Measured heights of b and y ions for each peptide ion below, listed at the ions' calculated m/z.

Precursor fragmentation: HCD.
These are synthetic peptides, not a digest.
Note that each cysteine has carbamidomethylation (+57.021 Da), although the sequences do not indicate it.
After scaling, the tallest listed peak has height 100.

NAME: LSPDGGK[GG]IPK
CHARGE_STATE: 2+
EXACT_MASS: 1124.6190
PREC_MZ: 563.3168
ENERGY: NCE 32
[147.113, 2] y1
[201.123, 7] b2
[244.166, 17] y2
[357.250, 2] y3
[463.259, 100] y8 2+
[506.775, 9] y9 2+
[599.388, 1] y4
[656.409, 2] y5
[713.430, 17] y6
[769.384, 2] b7
[828.457, 21] y7
[925.510, 16] y8
[1012.542, 2] y9
END

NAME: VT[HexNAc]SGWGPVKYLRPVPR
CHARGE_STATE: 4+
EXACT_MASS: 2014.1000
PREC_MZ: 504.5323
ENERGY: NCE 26
[427.931, 2] y11 3+
[450.774, 2] y7 2+
[468.293, 2] y4
[489.958, 5] y12 3+
[508.965, 13] y13 3+
[514.822, 2] y8 2+
[537.975, 87] y14 3+
[612.882, 20] y10 2+
[641.393, 61] y11 2+
[734.433, 20] y12 2+
[762.944, 22] y13 2+
[806.460, 100] y14 2+
END

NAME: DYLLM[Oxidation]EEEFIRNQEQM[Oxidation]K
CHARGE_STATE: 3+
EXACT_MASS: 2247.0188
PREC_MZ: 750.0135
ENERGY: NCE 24
[279.098, 46] b2
[392.182, 38] b3
[475.230, 5] y7 2+
[505.266, 9] b4
[605.306, 3] y9 2+
[652.301, 5] b5
[669.827, 5] y10 2+
[734.348, 10] y11 2+
[781.344, 2] b6
[798.870, 28] y12 2+
[872.387, 89] y13 2+
[928.930, 100] y14 2+
[985.471, 47] y15 2+
END

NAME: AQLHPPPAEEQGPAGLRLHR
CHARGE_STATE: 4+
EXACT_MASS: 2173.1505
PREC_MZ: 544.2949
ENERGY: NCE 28
[175.119, 10] y1
[200.103, 11] b2
[307.191, 5] y8 3+
[313.187, 2] b3
[322.679, 7] b6 2+
[371.206, 12] b7 2+
[376.238, 7] y6 2+
[406.724, 8] b8 2+
[411.756, 4] y7 2+
[450.246, 13] b4
[460.283, 29] y8 2+
[471.246, 10] b9 2+
[488.794, 100] y9 2+
[510.943, 4] y14 3+
[535.767, 12] b10 2+
[543.294, 4] y15 3+
[547.299, 6] b5
[552.823, 72] y10 2+
[575.645, 16] y16 3+
[617.344, 53] y11 2+
[621.667, 2] b18 3+
[628.307, 3] b12 2+
[644.352, 10] b6
[659.026, 1] y18 3+
[681.865, 31] y12 2+
[717.384, 17] y13 2+
[765.910, 7] y14 2+
[812.441, 25] b8
[814.437, 4] y15 2+
[862.963, 11] y16 2+
[941.484, 22] b9
[1070.526, 6] b10
END

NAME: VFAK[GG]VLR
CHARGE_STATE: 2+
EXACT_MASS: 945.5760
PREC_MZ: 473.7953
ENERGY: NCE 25
[175.119, 12] y1
[247.144, 35] b2
[288.203, 11] y2
[315.208, 2] y4 2+
[318.181, 6] b3
[350.727, 21] y5 2+
[387.271, 13] y3
[424.261, 44] y6 2+
[560.319, 5] b4
[629.409, 21] y4
[659.388, 5] b5
[700.446, 100] y5
[772.472, 5] b6
[847.515, 21] y6
END

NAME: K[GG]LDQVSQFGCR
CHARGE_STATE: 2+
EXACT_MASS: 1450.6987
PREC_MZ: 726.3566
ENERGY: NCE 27
[175.119, 7] y1
[335.150, 4] y2
[356.229, 28] b2
[392.171, 24] y3
[471.256, 22] b3
[539.240, 27] y4
[599.315, 12] b4
[667.298, 16] y5
[698.383, 39] b5
[754.330, 95] y6
[785.415, 6] b6
[853.398, 34] y7
[913.474, 8] b7
[981.457, 31] y8
[1060.542, 9] b8
[1096.484, 100] y9
[1117.564, 2] b9
[1209.568, 18] y10
[1277.594, 2] b10
END

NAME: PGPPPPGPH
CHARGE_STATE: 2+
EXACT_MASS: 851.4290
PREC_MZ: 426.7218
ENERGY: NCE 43
[155.081, 50] b2
[156.077, 27] y1
[204.106, 1] y4 2+
[252.134, 18] b3
[252.632, 11] y5 2+
[253.130, 26] y2
[301.158, 10] y6 2+
[310.151, 17] y3
[349.187, 21] b4
[349.685, 2] y7 2+
[407.204, 60] y4
[446.240, 10] b5
[504.257, 100] y5
[600.314, 1] b7
[601.309, 34] y6
[698.362, 2] y7
[755.383, 2] y8
END

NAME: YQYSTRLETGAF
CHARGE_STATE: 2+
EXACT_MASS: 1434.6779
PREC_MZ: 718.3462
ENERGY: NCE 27
[166.086, 24] y1
[237.123, 8] y2
[292.129, 58] b2
[294.145, 2] y3
[395.193, 5] y4
[455.193, 5] b3
[521.254, 1] b8 2+
[571.777, 2] b9 2+
[600.288, 6] b10 2+
[635.807, 6] b11 2+
[793.420, 4] y7
[799.373, 5] b6
[894.468, 8] y8
[981.500, 32] y9
[1041.500, 20] b8
[1142.548, 9] b9
[1144.563, 100] y10
[1199.569, 10] b10
[1270.606, 14] b11
[1272.622, 3] y11
END

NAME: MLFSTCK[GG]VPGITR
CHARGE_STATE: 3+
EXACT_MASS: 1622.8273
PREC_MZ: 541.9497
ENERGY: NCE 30
[175.119, 3] y1
[245.132, 16] b2
[272.166, 19] y5 2+
[276.167, 2] y2
[389.251, 2] y3
[392.200, 3] b3
[446.272, 9] y4
[522.785, 4] y8 2+
[543.325, 100] y5
[573.308, 4] y9 2+
[616.824, 3] y10 2+
[642.393, 9] y6
[690.359, 9] y11 2+
[746.901, 2] y12 2+
[884.531, 4] y7
[982.448, 2] b7
[1044.562, 2] y8
[1081.517, 1] b8
END

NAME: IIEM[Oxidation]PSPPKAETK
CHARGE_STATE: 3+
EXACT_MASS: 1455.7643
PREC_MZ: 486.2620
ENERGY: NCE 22
[227.175, 20] b2
[248.160, 6] y2
[356.218, 2] b3
[385.724, 4] y7 2+
[477.766, 14] y9 2+
[503.253, 2] b4
[551.284, 10] y10 2+
[605.313, 2] b11 2+
[615.805, 100] y11 2+
[672.347, 35] y12 2+
[770.441, 6] y7
[954.525, 10] y9
END

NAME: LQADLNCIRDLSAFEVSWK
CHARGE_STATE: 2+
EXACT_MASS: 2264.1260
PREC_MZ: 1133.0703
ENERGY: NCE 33
[147.113, 28] y1
[242.150, 41] b2
[313.187, 7] b3
[333.192, 72] y2
[420.224, 100] y3
[428.214, 14] b4
[519.293, 45] y4
[648.335, 24] y5
[700.354, 7] b12 2+
[735.872, 7] b13 2+
[795.404, 21] y6
[809.406, 10] b14 2+
[866.441, 7] y7
[873.928, 17] b15 2+
[919.467, 34] y15 2+
[953.473, 10] y8
[1012.499, 17] y17 2+
[1066.557, 10] y9
[1076.528, 7] y18 2+
[1084.557, 7] b9
[1199.584, 17] b10
[1312.668, 17] b11
[1399.700, 10] b12
[1470.737, 17] b13
[1617.805, 10] b14
[1746.848, 17] b15
[1845.916, 7] b16
END